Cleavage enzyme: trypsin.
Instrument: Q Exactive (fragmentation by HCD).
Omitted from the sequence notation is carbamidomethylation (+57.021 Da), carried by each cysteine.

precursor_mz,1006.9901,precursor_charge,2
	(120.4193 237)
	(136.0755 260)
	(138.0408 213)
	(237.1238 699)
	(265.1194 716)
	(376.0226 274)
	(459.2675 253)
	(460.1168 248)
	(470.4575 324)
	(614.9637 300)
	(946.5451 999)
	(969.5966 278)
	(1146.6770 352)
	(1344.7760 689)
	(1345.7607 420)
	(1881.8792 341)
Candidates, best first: {"TYECDPTSIFGGIIAVNR": "90%"}
Monoisotopic mass: 2011.9673 Da; Error: -0.8 ppm; Intensity explained: 60%; Backbone bonds with an ion: 5 of 17; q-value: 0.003; Residues the ladder does not order: T1-Y2, E3-D5, P6-T7, S8-I9, F10-I14, A15-R18
Ions assigned: 459.2675 is y4; 946.5451 is y9; 1146.6770 is y11; 1344.7760 is y13; 265.1194 is b2; 237.1238 is a2; 136.0755 is imm Y